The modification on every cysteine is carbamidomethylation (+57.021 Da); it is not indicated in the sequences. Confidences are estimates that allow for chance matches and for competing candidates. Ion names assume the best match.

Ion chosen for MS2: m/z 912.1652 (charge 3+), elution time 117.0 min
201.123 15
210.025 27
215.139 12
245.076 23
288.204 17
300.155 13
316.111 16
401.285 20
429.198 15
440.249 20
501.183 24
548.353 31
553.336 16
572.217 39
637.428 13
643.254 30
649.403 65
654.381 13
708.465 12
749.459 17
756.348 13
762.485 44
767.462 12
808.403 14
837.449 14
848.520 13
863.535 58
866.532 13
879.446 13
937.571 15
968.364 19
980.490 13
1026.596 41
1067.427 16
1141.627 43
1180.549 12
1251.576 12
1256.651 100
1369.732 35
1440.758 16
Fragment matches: y2 288.20 | y3 401.29 | y4 548.35 | y5 649.40 | y6 762.49 | y7 863.54 | y8 1026.60 | y9 1141.63 | y10 1256.65 | y11 1369.73 | y12 1440.76 | b5 440.25 | b6 553.34 | b7 654.38 | b8 767.46 | b9 866.53 | b10 937.57 | b8-18 749.46 | b9-18 848.52 | internal IT 215.14 | internal DE 245.08 | internal ALD 300.16 | internal DEA 316.11 | internal ALDE 429.20 | internal PIITLV 637.43
Putative IDs: {"AASPIITLVALDEALDN(deam)YTITFLIR": "99%"}
Error: -3.8 ppm
Backbone bonds with an ion: 17 of 24
Protein: Nuclear pore membrane glycoprotein 210 (NUP210, Q8TEM1)
Location: 1023-1047
Organism: Homo sapiens
Observed mass: 2733.474 Da

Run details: In terms of species, the sample is from Homo sapiens. enzyme=trypsin. The method of fragmentation was HCD.